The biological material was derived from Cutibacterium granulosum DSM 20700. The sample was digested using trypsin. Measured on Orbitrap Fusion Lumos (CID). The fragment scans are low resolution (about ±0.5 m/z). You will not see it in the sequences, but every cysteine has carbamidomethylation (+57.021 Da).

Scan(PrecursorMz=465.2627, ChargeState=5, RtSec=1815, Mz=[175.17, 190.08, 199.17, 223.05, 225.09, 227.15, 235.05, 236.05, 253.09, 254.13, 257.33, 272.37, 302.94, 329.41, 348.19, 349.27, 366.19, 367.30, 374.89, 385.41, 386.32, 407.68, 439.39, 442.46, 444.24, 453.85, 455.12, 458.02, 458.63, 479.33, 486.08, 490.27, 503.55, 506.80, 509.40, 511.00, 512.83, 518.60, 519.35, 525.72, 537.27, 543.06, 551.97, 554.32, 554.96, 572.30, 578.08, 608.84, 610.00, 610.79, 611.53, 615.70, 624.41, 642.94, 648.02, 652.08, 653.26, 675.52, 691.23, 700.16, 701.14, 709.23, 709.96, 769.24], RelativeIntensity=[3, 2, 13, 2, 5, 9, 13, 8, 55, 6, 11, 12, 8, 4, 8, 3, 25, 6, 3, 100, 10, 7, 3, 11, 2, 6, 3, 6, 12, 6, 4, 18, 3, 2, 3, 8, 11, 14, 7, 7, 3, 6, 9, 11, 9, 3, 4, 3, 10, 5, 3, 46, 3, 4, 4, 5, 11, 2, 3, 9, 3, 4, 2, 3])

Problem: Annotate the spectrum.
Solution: y1 (175.17) | y3 (444.24) | y4++ (272.37) | y6++ (385.41) | y9++ (554.32) | y15+++ (615.70) | y16+++ (653.26) | b2 (253.09) | b3 (366.19) | b4 (479.33) | b9++ (551.97) | b2-H2O (235.05) | b3-H2O (348.19) | b12-H2O++ (700.16) | a2 (225.09) | b3 13C (367.30)

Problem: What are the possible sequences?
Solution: {"DHIILRPQEISNHPEVIRR": 0.99}

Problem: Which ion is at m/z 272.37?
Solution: That peak, m/z 272.37, is y4++: the last 4 residues (VIRR), charge 2+.

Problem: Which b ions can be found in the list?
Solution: b2, b3, b4 and b9.